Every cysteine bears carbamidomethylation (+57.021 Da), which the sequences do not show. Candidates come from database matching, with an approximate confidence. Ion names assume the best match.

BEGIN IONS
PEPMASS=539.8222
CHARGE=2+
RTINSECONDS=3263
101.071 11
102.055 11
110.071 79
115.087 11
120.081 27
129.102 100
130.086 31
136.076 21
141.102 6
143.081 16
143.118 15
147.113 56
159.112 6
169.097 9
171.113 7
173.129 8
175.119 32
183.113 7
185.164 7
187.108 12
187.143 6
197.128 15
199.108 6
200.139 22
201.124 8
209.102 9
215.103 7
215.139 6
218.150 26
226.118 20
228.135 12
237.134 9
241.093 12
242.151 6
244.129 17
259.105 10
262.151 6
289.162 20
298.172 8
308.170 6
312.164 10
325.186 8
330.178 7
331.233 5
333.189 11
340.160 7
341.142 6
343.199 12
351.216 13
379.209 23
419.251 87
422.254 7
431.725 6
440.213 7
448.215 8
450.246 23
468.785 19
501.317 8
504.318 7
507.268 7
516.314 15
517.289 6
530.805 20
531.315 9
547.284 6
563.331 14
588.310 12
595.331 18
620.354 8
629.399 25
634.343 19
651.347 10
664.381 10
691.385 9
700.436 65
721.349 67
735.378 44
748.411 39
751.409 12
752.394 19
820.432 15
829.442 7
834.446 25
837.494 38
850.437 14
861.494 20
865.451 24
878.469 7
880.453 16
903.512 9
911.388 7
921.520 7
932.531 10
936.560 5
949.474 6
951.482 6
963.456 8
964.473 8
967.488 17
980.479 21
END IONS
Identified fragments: y1 147.113; y2 218.150; y3 331.233; y5 516.314; y6 629.399; y7 700.436; y8 837.494; y8++ 419.251; y9 936.560; y9++ 468.785; b2 143.081; b3 242.151; b4 379.209; b5 450.246; b6 563.331; b8 748.411; b9 861.494; b10 932.531; y1-H2O 129.102; y1-NH3 130.086; y2-H2O 200.139; y2-NH3 201.124; a2 115.087; a4 351.216; a5 422.254; int. AVH 308.170; immonium H 110.071
Rank 1: AAVHAIANLAK, 0.99
Formula: C48H83N15O13 | Precursor error: +0.3 ppm | Share of listed intensity explained: 46% | Bonds covered: 8 of 10 | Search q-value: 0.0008 | Peptide ends: one end was not made by the enzyme

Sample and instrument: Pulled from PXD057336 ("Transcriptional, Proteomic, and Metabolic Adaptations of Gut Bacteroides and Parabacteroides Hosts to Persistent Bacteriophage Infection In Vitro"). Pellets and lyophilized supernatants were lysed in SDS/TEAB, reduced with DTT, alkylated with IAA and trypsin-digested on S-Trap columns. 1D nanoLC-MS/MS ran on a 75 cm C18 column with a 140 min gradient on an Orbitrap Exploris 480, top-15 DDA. Protease for the digest: trypsin. MS instrument: Orbitrap Exploris 480 | fragmentation: HCD.